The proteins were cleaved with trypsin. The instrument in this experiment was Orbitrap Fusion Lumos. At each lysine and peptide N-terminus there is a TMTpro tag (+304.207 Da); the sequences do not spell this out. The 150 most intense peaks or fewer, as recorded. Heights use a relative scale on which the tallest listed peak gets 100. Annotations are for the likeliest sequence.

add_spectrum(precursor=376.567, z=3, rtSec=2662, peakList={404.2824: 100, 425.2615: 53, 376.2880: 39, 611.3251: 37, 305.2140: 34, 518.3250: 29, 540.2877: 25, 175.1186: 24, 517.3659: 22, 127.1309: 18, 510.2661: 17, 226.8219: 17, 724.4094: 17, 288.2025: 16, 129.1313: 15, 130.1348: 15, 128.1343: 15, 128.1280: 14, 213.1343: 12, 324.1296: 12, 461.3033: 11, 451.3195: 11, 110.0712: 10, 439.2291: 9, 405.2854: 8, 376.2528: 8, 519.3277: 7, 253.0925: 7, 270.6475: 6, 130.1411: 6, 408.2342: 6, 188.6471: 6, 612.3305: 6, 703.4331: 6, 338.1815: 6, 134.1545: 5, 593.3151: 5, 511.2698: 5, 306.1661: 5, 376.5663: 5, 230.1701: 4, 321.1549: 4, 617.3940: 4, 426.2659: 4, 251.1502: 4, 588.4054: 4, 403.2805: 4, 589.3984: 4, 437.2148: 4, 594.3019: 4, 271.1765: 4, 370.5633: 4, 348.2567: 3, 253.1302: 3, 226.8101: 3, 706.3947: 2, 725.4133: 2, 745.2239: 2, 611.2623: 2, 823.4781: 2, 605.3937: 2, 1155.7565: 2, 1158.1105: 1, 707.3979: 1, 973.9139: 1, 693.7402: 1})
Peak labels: 175.1186 = y1 +R, 288.2025 = y2 +I, 425.2615 = y3 +H, 213.1343 = y3++, 540.2877 = y4 +D, 270.6475 = y4++, 611.3251 = y5 +A, 306.1661 = y5++, 724.4094 = y6 +I, 404.2824 = b1 +V, 517.3659 = b2 +I, 588.4054 = b3 +A, 703.4331 = b4 +D, 271.1765 = y2-NH3, 408.2342 = y3-NH3, 593.3151 = y5-H2O, 594.3019 = y5-NH3, 706.3947 = y6-H2O, 370.5633 = prec-H2O+++, 376.5663 = prec+++, 251.1502 = int(HI), 253.0925 = int(DH), 324.1296 = int(ADH), 437.2148 = int(IADH), 110.0712 = immonium H, 305.2140 = tag ion, 127.1309 = reporter, 128.1280 = reporter, 128.1343 = reporter, 129.1313 = reporter, 130.1348 = reporter, 130.1411 = reporter, 134.1545 = reporter, 405.2854 = b1 iso1, 426.2659 = y3 iso1, 612.3305 = y5 iso1, 707.3979 = y6-H2O iso1, 725.4133 = y6 iso1
What it could be:
* VIADHIR, very strong
Modifications: only the fixed ones
Molecular formula: C44[13C]7H87N13[15N]2O13
Calculated monoisotopic mass: 1126.6783 Da
Intensity explained: 72%
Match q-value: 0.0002
Measured neutral mass: 1126.679 Da
Order not fixed by the main ion series: none